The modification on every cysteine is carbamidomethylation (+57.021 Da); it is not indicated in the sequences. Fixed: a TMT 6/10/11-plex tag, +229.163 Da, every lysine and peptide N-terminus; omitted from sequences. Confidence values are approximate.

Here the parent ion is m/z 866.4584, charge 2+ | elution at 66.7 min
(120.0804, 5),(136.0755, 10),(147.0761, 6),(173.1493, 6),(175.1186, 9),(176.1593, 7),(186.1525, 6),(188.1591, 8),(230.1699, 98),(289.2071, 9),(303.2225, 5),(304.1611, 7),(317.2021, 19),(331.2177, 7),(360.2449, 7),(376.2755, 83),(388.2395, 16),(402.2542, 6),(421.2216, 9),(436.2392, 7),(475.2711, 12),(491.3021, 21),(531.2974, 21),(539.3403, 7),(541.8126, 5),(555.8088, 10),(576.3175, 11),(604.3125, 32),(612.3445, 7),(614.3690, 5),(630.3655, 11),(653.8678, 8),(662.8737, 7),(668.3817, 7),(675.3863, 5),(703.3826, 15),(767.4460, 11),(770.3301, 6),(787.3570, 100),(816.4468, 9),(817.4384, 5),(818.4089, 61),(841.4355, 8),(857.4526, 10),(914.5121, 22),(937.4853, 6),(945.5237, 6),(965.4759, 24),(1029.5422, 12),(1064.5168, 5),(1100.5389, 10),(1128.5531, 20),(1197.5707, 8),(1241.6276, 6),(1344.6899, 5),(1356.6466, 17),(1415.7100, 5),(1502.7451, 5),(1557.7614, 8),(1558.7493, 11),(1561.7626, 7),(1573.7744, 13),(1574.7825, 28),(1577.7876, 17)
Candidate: SASEVDFYIDK
Certainty: very likely, 90%
Competing matches: none in contention
PTMs: only the fixed ones; Elemental formula: C73[13C]8H124N14[15N]2O25; Precursor error: -6.4 ppm; Share of listed intensity explained: 55%; Bond coverage: 9 of 10; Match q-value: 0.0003; Observed mass: 1730.902 Da; Termini: one end was not made by the enzyme; Residues the ladder does not order: Y8-I9
Peak labels: y1 = 376.28, y2 = 491.30, y4 = 767.45, y5 = 914.51, y6 = 1029.54, y9 = 1344.69, y10 = 1415.71, b1 = 317.20, b2 = 388.24, b3 = 475.27, b4 = 604.31, b5 = 703.38, b6 = 818.41, b7 = 965.48, b9 = 1241.63, b10 = 1356.65, y7-H2O++ = 555.81, a1 = 289.21, a2 = 360.24, a4 = 576.32, a5 = 675.39, a7 = 937.49, precursor-H2O++ = 857.45, imm F = 120.08, imm Y = 136.08, tag ion = 230.17

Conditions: The study covers Homo sapiens and Mus musculus. Sample conditions: method: TMT isobaric labelling, high pH reversed-phase fractionation, nanoLC-MS/MS DDA; fraction: fraction 10. Proteolysis was carried out with trypsin. Fragmented using HCD.